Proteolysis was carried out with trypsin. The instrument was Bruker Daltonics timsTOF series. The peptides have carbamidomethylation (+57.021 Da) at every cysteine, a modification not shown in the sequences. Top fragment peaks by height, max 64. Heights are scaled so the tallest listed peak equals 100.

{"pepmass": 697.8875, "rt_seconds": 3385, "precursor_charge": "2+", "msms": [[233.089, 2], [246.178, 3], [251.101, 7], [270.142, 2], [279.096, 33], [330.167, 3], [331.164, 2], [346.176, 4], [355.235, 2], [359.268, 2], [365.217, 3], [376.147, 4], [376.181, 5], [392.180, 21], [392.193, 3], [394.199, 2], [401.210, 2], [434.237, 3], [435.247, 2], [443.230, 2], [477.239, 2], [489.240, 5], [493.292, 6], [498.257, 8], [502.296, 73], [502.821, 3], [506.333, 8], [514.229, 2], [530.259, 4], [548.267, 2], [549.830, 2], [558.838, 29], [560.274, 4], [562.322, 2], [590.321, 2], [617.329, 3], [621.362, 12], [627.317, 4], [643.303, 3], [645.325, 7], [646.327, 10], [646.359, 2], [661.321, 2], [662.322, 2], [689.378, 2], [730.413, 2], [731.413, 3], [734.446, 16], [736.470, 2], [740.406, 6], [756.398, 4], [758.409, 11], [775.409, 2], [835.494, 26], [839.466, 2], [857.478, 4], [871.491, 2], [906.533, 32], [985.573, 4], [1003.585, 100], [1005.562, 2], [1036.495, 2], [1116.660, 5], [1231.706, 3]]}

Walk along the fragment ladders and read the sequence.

The precursor sits at m/z 697.8875 with charge 2+, so the neutral mass is 1393.760 Da.

Starting from water plus a proton (19.018), the y series reads from the C-terminus:
y2 246.178: +227.160 = a gap that could be K + V
y3 359.268: +113.090 = L/I
y4 506.333: +147.065 = F
y5 621.362: +115.029 = D
y6 734.446: +113.084 = L/I
y7 835.494: +101.048 = T
y8 906.533: +71.039 = A
y9 1003.585: +97.052 = P
y10 1116.660: +113.075 = L/I
y11 1231.706: +115.046 = D
What is left from the last y ion to MH+: 163.06 = Y

b-ion series, N-terminus onward, starting at 1.007 (a proton):
b2 279.096: +278.089 = a gap that could be D + Y, or M + M(+15.99)
b3 392.180: +113.084 = L/I
b4 489.240: +97.060 = P
b5 560.274: +71.034 = A
b6 661.321: +101.047 = T
b? 1036.495: +375.174 = a gap, left open
Gap between the last b ion and the whole peptide (MH+, less water): 340.26 = a gap, left open

Putting the steps together: YDLPATLDFL[227.160]. This is not a full sequence. Each L may be isoleucine.

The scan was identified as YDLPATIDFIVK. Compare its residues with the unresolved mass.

VK accounts for the 227.160 gap (calc. 227.163).
Total: 1393.749 Da calculated, 1393.760 Da from the precursor.

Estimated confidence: 99%
Fragment assignments:
246.178,y(2)
251.101,a(2)
279.096,b(2)
330.167,internal-TID
359.268,y(3)
392.180,b(3)
477.239,internal-TIDF
489.240,b(4)
493.292,y(9)-H2O²⁺
498.257,internal-PATID
502.296,y(9)²⁺
506.333,y(4)
549.830,y(10)-H2O²⁺
558.838,y(10)²⁺
560.274,b(5)
621.362,y(5)
643.303,b(6)-H2O
645.325,internal-PATIDF
661.321,b(6)
689.378,p-NH3²⁺
734.446,y(6)
756.398,b(7)-H2O
835.494,y(7)
906.533,y(8)
985.573,y(9)-H2O
1003.585,y(9)
1036.495,b(9)
1116.660,y(10)
1231.706,y(11)